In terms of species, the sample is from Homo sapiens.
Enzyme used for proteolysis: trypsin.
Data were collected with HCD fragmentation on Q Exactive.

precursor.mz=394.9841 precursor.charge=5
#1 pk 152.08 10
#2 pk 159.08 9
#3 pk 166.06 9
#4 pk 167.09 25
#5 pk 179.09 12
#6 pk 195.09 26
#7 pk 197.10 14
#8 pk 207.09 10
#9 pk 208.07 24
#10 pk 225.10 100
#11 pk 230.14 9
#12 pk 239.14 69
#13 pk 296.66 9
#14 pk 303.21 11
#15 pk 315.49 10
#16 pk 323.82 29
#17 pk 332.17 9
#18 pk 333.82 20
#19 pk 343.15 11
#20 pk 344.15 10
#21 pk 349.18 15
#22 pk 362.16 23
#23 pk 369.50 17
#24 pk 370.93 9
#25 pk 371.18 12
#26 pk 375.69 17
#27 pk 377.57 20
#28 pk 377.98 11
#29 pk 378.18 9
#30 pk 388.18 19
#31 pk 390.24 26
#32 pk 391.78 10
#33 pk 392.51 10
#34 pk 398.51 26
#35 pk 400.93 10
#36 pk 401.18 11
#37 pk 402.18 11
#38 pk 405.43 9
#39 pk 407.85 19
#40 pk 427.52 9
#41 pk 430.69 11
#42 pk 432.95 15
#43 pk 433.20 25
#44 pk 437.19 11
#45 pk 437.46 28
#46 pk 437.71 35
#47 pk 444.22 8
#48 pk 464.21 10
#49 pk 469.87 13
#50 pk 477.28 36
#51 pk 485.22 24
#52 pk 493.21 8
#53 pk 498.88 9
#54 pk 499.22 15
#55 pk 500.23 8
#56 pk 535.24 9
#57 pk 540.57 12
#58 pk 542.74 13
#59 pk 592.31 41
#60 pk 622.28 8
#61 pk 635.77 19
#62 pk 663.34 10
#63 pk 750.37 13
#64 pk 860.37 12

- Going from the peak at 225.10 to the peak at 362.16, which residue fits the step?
  Gap of 137.06 observed, consistent with residue mass 137.06 for histidine (H).

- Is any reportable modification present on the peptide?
  No, nothing to report.

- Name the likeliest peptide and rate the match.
  SHHEDRAGHGHSADSSRK (0.99)

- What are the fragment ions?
  159.08 → internal SA
167.09 → internal GH-CO
195.09 → internal GH
197.10 → a_2+
207.09 → b_2-H2O+
225.10 → b_2+
230.14 → y_4-H2O++
239.14 → y_4++
296.66 → y_5++
303.21 → y_2+
315.49 → y_9+++
332.17 → y_6++
343.15 → b_9+++
344.15 → b_3-H2O+
362.16 → b_3+
375.69 → y_7++
390.24 → y_3+
407.85 → b_11+++
444.22 → y_8++
477.28 → y_4+
498.88 → b_14+++
542.74 → b_10++
592.31 → y_5+
663.34 → y_6+
750.37 → y_7+

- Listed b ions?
  b2, b3, b9, b10, b11 and b14.